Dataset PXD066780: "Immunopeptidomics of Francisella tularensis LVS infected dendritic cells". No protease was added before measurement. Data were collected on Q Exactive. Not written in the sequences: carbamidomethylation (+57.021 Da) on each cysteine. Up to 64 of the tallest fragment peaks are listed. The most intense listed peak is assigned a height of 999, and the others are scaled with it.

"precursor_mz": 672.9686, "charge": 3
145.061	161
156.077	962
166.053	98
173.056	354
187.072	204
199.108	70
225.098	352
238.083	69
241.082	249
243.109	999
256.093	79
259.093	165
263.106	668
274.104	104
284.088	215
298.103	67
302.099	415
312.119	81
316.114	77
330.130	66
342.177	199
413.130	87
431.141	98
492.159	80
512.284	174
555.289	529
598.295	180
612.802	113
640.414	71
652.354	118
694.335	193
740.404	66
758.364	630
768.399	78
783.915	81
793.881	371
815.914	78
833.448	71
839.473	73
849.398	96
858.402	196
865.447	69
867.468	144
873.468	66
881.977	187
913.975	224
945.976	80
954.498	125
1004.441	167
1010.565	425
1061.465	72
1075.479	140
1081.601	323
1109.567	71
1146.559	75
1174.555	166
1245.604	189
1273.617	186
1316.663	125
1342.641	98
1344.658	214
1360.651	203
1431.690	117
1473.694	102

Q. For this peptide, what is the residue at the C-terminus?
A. H, histidine.

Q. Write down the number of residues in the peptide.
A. Number of residues: 20.

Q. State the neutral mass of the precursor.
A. 2015.884 Da, found by subtracting 1.00728 from the m/z and multiplying the difference by 3.

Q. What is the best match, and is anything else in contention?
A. DGEEAGAYDGPRTADGIVSH
Chance of being right: 0.99

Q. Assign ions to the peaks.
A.
156.077 → y1
243.109 → y2
342.177 → y3
512.284 → y5
1109.567 → y11
555.289 → y11^2+
612.802 → y12^2+
694.335 → y13^2+
758.364 → y15^2+
793.881 → y16^2+
858.402 → y17^2+
173.056 → b2
302.099 → b3
431.141 → b4
225.098 → y2-H2O
849.398 → y17-H2O^2+
284.088 → b3-H2O
413.130 → b4-H2O
145.061 → a2
274.104 → a3
187.072 → GE internal
241.082 → EE-H2O internal
259.093 → EE internal
298.103 → GEE-H2O internal
312.119 → EEA-H2O internal
316.114 → GEE internal
330.130 → EEA internal
598.295 → PRTADG internal

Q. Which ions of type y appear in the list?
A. y1, y2, y3, y5, y11, y12, y13, y15, y16 and y17.

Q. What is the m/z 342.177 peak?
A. For m/z 342.177, the assignment is y3: the last 3 residues (VSH), charge 1+.

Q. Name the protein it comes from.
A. Protein disulfide-isomerase A3 (Pdia3, P27773, Mus musculus), residues 108 to 127.